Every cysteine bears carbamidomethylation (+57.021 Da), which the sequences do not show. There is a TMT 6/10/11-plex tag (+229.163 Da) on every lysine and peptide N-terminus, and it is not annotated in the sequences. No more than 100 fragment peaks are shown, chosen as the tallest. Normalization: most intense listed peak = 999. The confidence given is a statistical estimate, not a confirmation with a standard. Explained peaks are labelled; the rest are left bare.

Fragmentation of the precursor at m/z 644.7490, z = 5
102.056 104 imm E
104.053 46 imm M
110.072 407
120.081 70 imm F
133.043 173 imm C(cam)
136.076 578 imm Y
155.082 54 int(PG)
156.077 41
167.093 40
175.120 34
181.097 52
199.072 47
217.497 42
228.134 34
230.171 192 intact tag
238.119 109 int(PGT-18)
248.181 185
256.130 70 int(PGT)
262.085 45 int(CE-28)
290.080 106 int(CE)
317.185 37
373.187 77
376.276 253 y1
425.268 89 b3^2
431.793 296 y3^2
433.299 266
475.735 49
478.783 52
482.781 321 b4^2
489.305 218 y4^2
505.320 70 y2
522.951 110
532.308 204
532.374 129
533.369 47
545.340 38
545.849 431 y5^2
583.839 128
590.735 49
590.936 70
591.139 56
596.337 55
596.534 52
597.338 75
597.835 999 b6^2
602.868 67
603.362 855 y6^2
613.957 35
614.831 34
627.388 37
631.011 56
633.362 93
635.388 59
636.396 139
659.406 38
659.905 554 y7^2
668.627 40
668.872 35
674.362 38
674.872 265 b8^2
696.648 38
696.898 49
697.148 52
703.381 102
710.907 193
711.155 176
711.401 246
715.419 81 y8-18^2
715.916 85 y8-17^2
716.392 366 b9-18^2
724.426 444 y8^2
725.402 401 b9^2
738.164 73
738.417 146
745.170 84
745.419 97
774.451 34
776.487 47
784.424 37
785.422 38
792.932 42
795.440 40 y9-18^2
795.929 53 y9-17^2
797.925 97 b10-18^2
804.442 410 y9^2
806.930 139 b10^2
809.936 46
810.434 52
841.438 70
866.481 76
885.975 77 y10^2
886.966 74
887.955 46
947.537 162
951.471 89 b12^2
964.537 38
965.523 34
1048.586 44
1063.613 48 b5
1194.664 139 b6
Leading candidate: FKDDVMPGTYCEIDLDKEK (confident)
Calculated mass: 3218.7015 Da | Share of listed intensity explained: 62% | Cleavages seen: 15 of 18 | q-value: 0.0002 | Measured neutral mass: 3218.709 Da

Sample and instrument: Species of origin: Rattus norvegicus. Sample details: material: adenohypophysis; multiplexed conditions: negative control and GnRH (gonadorelin) treated. Digestion of the proteins employed trypsin. The spectra come from Q Exactive HF, and fragmentation was by HCD.